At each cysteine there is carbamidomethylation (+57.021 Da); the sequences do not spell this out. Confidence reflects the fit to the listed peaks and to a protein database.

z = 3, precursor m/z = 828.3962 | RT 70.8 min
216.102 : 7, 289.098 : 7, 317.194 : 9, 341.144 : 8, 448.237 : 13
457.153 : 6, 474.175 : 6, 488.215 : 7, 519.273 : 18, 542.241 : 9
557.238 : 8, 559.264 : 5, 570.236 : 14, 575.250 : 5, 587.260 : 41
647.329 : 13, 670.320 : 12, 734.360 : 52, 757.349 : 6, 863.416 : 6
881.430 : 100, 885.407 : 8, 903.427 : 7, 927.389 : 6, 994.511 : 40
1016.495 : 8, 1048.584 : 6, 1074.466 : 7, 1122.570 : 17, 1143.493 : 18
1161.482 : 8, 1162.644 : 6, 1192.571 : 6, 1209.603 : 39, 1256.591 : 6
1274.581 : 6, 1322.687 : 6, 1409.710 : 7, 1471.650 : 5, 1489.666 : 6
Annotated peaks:
y3	317.194
y4	448.237
y5	519.273
y6	647.329
y7	734.360
y8	881.430
y9	994.511
y10	1122.570
y11	1209.603
y12	1322.687
y13	1409.710
b3	289.098
b5	474.175
b6	587.260
b9	927.389
b10	1074.466
b12	1274.581
b14	1489.666
y8-H2O	863.416
y11-NH3	1192.571
b5-NH3	457.153
b6-NH3	570.236
b11-H2O	1143.493
b14-H2O	1471.650
a6	559.264
internal-PEN	341.144
internal-PENF	488.215
Sequence: ACGANLPENFSISQIFSQAMAAR [confident, 99%]
Precursor mass error: -2.6 ppm; Intensity explained: 83%; Residues the ladder does not order: A1-G3, A4-N5, P7-N9, A21-R23

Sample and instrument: Proteolysis: trypsin.